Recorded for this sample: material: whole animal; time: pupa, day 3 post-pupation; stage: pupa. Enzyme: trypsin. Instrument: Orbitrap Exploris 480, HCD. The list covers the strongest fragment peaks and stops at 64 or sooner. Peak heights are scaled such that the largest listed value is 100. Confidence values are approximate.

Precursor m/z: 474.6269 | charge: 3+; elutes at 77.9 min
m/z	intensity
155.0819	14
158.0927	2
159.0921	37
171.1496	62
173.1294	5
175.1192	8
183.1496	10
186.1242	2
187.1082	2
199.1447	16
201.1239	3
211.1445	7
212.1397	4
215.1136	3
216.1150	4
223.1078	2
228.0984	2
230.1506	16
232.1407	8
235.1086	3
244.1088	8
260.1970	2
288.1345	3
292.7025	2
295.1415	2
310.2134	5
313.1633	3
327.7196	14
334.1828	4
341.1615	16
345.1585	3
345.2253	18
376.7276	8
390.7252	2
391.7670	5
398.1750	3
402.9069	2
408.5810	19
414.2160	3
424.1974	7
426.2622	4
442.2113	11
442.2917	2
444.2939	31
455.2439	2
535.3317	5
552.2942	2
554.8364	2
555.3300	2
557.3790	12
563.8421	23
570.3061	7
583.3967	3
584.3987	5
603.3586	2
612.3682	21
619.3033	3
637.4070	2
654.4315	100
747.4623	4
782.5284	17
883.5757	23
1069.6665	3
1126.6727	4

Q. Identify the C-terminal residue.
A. Arginine (R).

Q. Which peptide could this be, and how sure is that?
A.
1) VVPGWTKPIVIGR 0.99

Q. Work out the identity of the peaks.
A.
| m/z | ion |
|---|---|
| 175.1192 | y1 +R |
| 232.1407 | y2 +G |
| 345.2253 | y3 +I |
| 444.2939 | y4 +V |
| 557.3790 | y5 +I |
| 654.4315 | y6 +P |
| 327.7196 | y6++ |
| 782.5284 | y7 +K |
| 391.7670 | y7++ |
| 883.5757 | y8 +T |
| 442.2917 | y8++ |
| 535.3317 | y9++ +W |
| 1126.6727 | y10 +G |
| 563.8421 | y10++ |
| 612.3682 | y11++ +P |
| 408.5810 | y11+++ |
| 199.1447 | b2 +VV |
| 158.0927 | y1-NH3 |
| 215.1136 | y2-NH3 |
| 637.4070 | y6-NH3 |
| 554.8364 | y10-H2O++ |
| 555.3300 | y10-NH3++ |
| 603.3586 | y11-H2O++ |
| 171.1496 | a2 |
| 155.0819 | int(PG) |
| 183.1496 | int(PI-CO) |
| 211.1445 | int(PI) |
| 212.1397 | int(TK-H2O) |
| 216.1150 | int(GW-CO) |
| 230.1506 | int(TK) |
| 244.1088 | int(GW) |
| 288.1345 | int(WT) |
| 310.2134 | int(PIV) |
| 341.1615 | int(PGW) |
| 345.1585 | int(GWT) |
| 442.2113 | int(PGWT) |
| 570.3061 | int(PGWTK) |
| 159.0921 | imm W |